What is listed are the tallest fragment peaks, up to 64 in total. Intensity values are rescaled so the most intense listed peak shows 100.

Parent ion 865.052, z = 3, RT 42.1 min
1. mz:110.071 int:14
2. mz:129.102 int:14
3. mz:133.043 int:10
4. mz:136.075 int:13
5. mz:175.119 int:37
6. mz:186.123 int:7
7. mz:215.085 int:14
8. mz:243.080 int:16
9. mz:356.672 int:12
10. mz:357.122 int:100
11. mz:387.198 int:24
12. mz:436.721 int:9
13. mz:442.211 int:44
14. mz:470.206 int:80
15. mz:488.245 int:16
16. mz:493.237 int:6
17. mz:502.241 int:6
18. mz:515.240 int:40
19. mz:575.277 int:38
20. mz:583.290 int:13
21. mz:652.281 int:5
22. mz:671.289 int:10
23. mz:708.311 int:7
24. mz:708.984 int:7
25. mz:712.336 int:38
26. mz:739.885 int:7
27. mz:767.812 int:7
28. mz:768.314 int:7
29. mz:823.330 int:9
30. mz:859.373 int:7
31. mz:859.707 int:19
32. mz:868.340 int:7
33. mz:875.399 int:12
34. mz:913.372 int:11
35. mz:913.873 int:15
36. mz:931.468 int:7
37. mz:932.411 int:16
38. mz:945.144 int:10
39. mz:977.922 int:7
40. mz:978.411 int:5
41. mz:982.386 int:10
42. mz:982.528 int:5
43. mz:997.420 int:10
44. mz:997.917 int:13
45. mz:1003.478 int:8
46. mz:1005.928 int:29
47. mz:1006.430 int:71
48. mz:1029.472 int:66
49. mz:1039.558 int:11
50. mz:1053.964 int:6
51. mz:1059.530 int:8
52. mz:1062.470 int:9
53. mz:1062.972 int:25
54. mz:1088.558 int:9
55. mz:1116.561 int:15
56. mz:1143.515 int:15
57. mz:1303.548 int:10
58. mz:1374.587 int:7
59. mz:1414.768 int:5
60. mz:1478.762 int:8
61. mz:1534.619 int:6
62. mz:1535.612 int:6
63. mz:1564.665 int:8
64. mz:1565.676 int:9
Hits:
#1 C[Pyro-carbamidomethyl]VNLIGKYQC[Carbamidomethyl]AC[Carbamidomethyl]NPGYHSTPDR, moderate, 75%
Explained peaks: 357.122 [b3]; 470.206 [b4]; 1029.472 [y9]; 442.211 [a4]; 515.240 [y9(2+)]; 712.336 [y6]; 575.277 [y5]; 175.119 [y1]; 1005.928 [y17(2+)]; 387.198 [y3]; 859.707 [prec-NH3(3+) isotope]; 243.080 [b2]; 932.411 [y8]; 488.245 [y4]; 1143.515 [y10]; 913.873 [y15(2+) isotope]; 215.085 [a2]; 110.071 [immonium H]; 583.290 [b5]; 136.075 [immonium Y]; 997.917 [y17-NH3(2+) isotope]; 875.399 [y7]; 356.672 [y6(2+)]; 913.372 [y15(2+)]; 133.043 [immonium C(cam)]; 1303.548 [y11]; 997.420 [y17-NH3(2+)]; 1565.676 [b13 isotope]; 823.330 [y14-NH3(2+)]; 1062.470 [y18(2+)]; 1059.530 [b9]; 1564.665 [b13]; 1374.587 [y12]; 768.314 [y13(2+) isotope]; 859.373 [prec-NH3(3+)]; 767.812 [y13(2+)]; 931.468 [b8]; 186.123 [internal-GK]; 1535.612 [y13 isotope]; 1534.619 [y13]; 1053.964 [y18-NH3(2+)]; 652.281 [y11(2+)]

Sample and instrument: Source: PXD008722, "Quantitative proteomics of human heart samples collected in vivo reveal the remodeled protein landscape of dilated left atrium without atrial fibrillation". Source species: Homo sapiens. Digested with trypsin. Instrument used: Q Exactive. Fragmentation used: HCD.